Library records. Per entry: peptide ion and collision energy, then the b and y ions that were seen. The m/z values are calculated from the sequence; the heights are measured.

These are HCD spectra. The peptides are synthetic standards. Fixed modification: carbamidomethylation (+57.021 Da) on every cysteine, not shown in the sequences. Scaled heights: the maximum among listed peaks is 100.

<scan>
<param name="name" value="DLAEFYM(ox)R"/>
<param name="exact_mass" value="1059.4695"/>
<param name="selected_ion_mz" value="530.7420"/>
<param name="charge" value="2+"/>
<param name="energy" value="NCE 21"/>
<peakList>
  <Peak mz="175.119" ab="4" ion="y1"/>
  <Peak mz="229.118" ab="75" ion="b2"/>
  <Peak mz="300.155" ab="35" ion="b3"/>
  <Peak mz="316.647" ab="2" ion="y4++"/>
  <Peak mz="322.154" ab="6" ion="y2"/>
  <Peak mz="381.168" ab="1" ion="y5++"/>
  <Peak mz="416.687" ab="26" ion="y6++"/>
  <Peak mz="429.198" ab="18" ion="b4"/>
  <Peak mz="473.229" ab="3" ion="y7++"/>
  <Peak mz="485.218" ab="26" ion="y3"/>
  <Peak mz="576.266" ab="5" ion="b5"/>
  <Peak mz="632.286" ab="60" ion="y4"/>
  <Peak mz="739.330" ab="1" ion="b6"/>
  <Peak mz="761.329" ab="62" ion="y5"/>
  <Peak mz="832.366" ab="100" ion="y6"/>
</peakList>
</scan>

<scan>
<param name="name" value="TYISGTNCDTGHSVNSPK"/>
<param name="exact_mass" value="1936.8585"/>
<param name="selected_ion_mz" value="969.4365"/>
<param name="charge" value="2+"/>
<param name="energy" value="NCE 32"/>
<peakList>
  <Peak mz="244.166" ab="38" ion="y2"/>
  <Peak mz="265.118" ab="100" ion="b2"/>
  <Peak mz="331.198" ab="21" ion="y3"/>
  <Peak mz="378.202" ab="9" ion="b3"/>
  <Peak mz="445.241" ab="18" ion="y4"/>
  <Peak mz="544.309" ab="8" ion="y5"/>
  <Peak mz="631.341" ab="22" ion="y6"/>
  <Peak mz="658.288" ab="7" ion="y12++"/>
  <Peak mz="708.812" ab="6" ion="y13++"/>
  <Peak mz="737.323" ab="22" ion="y14++"/>
  <Peak mz="768.400" ab="9" ion="y7"/>
  <Peak mz="780.839" ab="54" ion="y15++"/>
  <Peak mz="825.421" ab="16" ion="y8"/>
  <Peak mz="837.381" ab="34" ion="y16++"/>
  <Peak mz="926.469" ab="32" ion="y9"/>
  <Peak mz="1041.496" ab="24" ion="y10"/>
  <Peak mz="1201.527" ab="24" ion="y11"/>
  <Peak mz="1315.570" ab="24" ion="y12"/>
  <Peak mz="1473.639" ab="36" ion="y14"/>
  <Peak mz="1560.671" ab="50" ion="y15"/>
  <Peak mz="1673.755" ab="8" ion="y16"/>
</peakList>
</scan>

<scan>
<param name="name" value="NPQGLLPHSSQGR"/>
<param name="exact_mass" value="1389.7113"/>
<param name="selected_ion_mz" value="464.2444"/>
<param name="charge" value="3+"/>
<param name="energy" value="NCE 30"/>
<peakList>
  <Peak mz="175.119" ab="5" ion="y1"/>
  <Peak mz="212.103" ab="6" ion="b2"/>
  <Peak mz="336.165" ab="35" ion="y6++"/>
  <Peak mz="340.162" ab="5" ion="b3"/>
  <Peak mz="360.199" ab="3" ion="y3"/>
  <Peak mz="384.691" ab="100" ion="y7++"/>
  <Peak mz="441.233" ab="26" ion="y8++"/>
  <Peak mz="447.231" ab="36" ion="y4"/>
  <Peak mz="497.775" ab="3" ion="y9++"/>
  <Peak mz="526.286" ab="38" ion="y10++"/>
  <Peak mz="534.263" ab="68" ion="y5"/>
  <Peak mz="590.315" ab="11" ion="y11++"/>
  <Peak mz="623.351" ab="1" ion="b6"/>
  <Peak mz="638.841" ab="4" ion="y12++"/>
  <Peak mz="671.322" ab="22" ion="y6"/>
  <Peak mz="768.375" ab="67" ion="y7"/>
  <Peak mz="881.459" ab="5" ion="y8"/>
</peakList>
</scan>

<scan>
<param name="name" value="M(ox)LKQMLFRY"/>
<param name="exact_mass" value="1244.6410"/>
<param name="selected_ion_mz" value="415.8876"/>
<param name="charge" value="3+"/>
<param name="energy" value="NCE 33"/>
<peakList>
  <Peak mz="182.081" ab="7" ion="y1"/>
  <Peak mz="195.114" ab="2" ion="b3++"/>
  <Peak mz="261.127" ab="5" ion="b2"/>
  <Peak mz="338.182" ab="16" ion="y2"/>
  <Peak mz="389.222" ab="10" ion="b3"/>
  <Peak mz="485.251" ab="100" ion="y3"/>
  <Peak mz="517.280" ab="17" ion="b4"/>
  <Peak mz="598.335" ab="54" ion="y4"/>
  <Peak mz="648.321" ab="8" ion="b5"/>
  <Peak mz="729.375" ab="13" ion="y5"/>
  <Peak mz="857.434" ab="7" ion="y6"/>
</peakList>
</scan>

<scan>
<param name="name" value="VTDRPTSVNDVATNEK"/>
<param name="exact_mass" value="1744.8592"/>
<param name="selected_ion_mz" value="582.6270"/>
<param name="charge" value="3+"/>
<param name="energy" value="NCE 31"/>
<peakList>
  <Peak mz="147.113" ab="5" ion="y1"/>
  <Peak mz="201.123" ab="17" ion="b2"/>
  <Peak mz="276.155" ab="7" ion="y2"/>
  <Peak mz="379.196" ab="6" ion="b7++"/>
  <Peak mz="390.198" ab="15" ion="y3"/>
  <Peak mz="428.730" ab="5" ion="b8++"/>
  <Peak mz="472.251" ab="6" ion="b4"/>
  <Peak mz="485.751" ab="5" ion="b9++"/>
  <Peak mz="491.246" ab="31" ion="y4"/>
  <Peak mz="543.265" ab="16" ion="b10++"/>
  <Peak mz="562.283" ab="100" ion="y5"/>
  <Peak mz="661.352" ab="31" ion="y6"/>
  <Peak mz="670.352" ab="8" ion="b6"/>
  <Peak mz="715.865" ab="3" ion="y13++"/>
  <Peak mz="757.384" ab="49" ion="b7"/>
  <Peak mz="773.379" ab="22" ion="y14++"/>
  <Peak mz="776.378" ab="29" ion="y7"/>
  <Peak mz="823.903" ab="36" ion="y15++"/>
  <Peak mz="856.452" ab="29" ion="b8"/>
  <Peak mz="890.421" ab="39" ion="y8"/>
  <Peak mz="970.495" ab="8" ion="b9"/>
  <Peak mz="1085.522" ab="33" ion="b10"/>
</peakList>
</scan>

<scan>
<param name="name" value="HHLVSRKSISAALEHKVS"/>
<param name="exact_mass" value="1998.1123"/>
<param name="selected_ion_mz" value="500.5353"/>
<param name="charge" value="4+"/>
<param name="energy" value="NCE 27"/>
<peakList>
  <Peak mz="106.050" ab="65" ion="y1"/>
  <Peak mz="138.066" ab="4" ion="b2++"/>
  <Peak mz="205.118" ab="8" ion="y2"/>
  <Peak mz="235.640" ab="17" ion="y4++"/>
  <Peak mz="275.125" ab="44" ion="b2"/>
  <Peak mz="300.161" ab="23" ion="y5++"/>
  <Peak mz="333.213" ab="17" ion="y3"/>
  <Peak mz="356.703" ab="31" ion="y6++"/>
  <Peak mz="365.709" ab="6" ion="b6++"/>
  <Peak mz="388.209" ab="10" ion="b3"/>
  <Peak mz="392.222" ab="15" ion="y7++"/>
  <Peak mz="406.235" ab="12" ion="b11+++"/>
  <Peak mz="423.910" ab="13" ion="y12+++"/>
  <Peak mz="427.740" ab="4" ion="y8++"/>
  <Peak mz="429.914" ab="29" ion="b12+++"/>
  <Peak mz="467.609" ab="23" ion="b13+++"/>
  <Peak mz="470.272" ab="52" ion="y4"/>
  <Peak mz="487.278" ab="17" ion="b4"/>
  <Peak mz="510.623" ab="13" ion="b14+++"/>
  <Peak mz="529.815" ab="10" ion="b9++"/>
  <Peak mz="537.977" ab="10" ion="y15+++"/>
  <Peak mz="556.309" ab="15" ion="b15+++"/>
  <Peak mz="573.331" ab="6" ion="b10++"/>
  <Peak mz="575.672" ab="62" ion="y16+++"/>
  <Peak mz="599.008" ab="56" ion="b16+++"/>
  <Peak mz="608.849" ab="27" ion="b11++"/>
  <Peak mz="621.358" ab="71" ion="y17+++"/>
  <Peak mz="632.031" ab="60" ion="b17+++"/>
  <Peak mz="635.362" ab="8" ion="y12++"/>
  <Peak mz="644.368" ab="100" ion="b12++"/>
  <Peak mz="700.910" ab="21" ion="b13++"/>
  <Peak mz="712.399" ab="25" ion="y6"/>
  <Peak mz="765.431" ab="17" ion="b14++"/>
  <Peak mz="783.436" ab="8" ion="y7"/>
</peakList>
</scan>

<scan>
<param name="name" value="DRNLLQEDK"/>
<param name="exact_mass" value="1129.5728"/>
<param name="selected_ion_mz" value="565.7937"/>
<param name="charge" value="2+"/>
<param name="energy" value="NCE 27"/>
<peakList>
  <Peak mz="147.113" ab="32" ion="y1"/>
  <Peak mz="262.140" ab="58" ion="y2"/>
  <Peak mz="272.135" ab="4" ion="b2"/>
  <Peak mz="306.677" ab="2" ion="b5++"/>
  <Peak mz="370.706" ab="3" ion="b6++"/>
  <Peak mz="386.178" ab="3" ion="b3"/>
  <Peak mz="391.182" ab="13" ion="y3"/>
  <Peak mz="435.227" ab="1" ion="b7++"/>
  <Peak mz="499.262" ab="13" ion="b4"/>
  <Peak mz="508.280" ab="100" ion="y8++"/>
  <Peak mz="519.241" ab="11" ion="y4"/>
  <Peak mz="612.346" ab="31" ion="b5"/>
  <Peak mz="632.325" ab="6" ion="y5"/>
  <Peak mz="740.405" ab="21" ion="b6"/>
  <Peak mz="745.409" ab="2" ion="y6"/>
  <Peak mz="859.452" ab="4" ion="y7"/>
  <Peak mz="869.448" ab="32" ion="b7"/>
  <Peak mz="984.474" ab="29" ion="b8"/>
</peakList>
</scan>